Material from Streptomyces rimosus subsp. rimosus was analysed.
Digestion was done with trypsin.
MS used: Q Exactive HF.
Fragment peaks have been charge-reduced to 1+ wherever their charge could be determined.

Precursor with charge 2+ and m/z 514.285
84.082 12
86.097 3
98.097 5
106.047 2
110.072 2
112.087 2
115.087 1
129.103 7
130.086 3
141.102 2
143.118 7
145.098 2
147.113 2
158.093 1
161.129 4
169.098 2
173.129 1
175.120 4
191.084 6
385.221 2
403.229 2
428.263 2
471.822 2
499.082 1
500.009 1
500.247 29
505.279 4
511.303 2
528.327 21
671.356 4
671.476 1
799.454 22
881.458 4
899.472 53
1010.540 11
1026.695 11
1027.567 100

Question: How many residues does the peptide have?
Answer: Its length is 8 residues.

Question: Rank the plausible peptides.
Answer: LDRDPQRK
ID confidence: 0.99
Also possible: none

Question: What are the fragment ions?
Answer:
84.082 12 K-NH3 immonium
86.097 3 L/I immonium
98.097 5 ?
106.047 2 ?
110.072 2 ?
112.087 2 R-NH3 immonium
115.087 1 ?
129.103 7 y1-H2O+
130.086 3 y1-NH3+
141.102 2 ?
143.118 7 ?
145.098 2 ?
147.113 2 y1+
158.093 1 ?
161.129 4 ?
169.098 2 ?
173.129 1 ?
175.120 4 ?
191.084 6 ?
385.221 2 b3+
403.229 2 ?
428.263 2 ?
471.822 2 ?
499.082 1 ?
500.009 1 ?
500.247 29 b4+
505.279 4 precursor-H2O++
511.303 2 y4-NH3+
528.327 21 y4+
671.356 4 ?
671.476 1 ?
799.454 22 y6+
881.458 4 b7+
899.472 53 ?
1010.540 11 ?
1026.695 11 ?
1027.567 100 precursor+

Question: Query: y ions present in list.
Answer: y1, y4 and y6.

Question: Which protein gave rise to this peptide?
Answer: Small ribosomal subunit protein uS4 (rpsD, A0ABY3ZAN9), residues 179 to 186.

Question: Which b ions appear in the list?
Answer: b3, b4 and b7.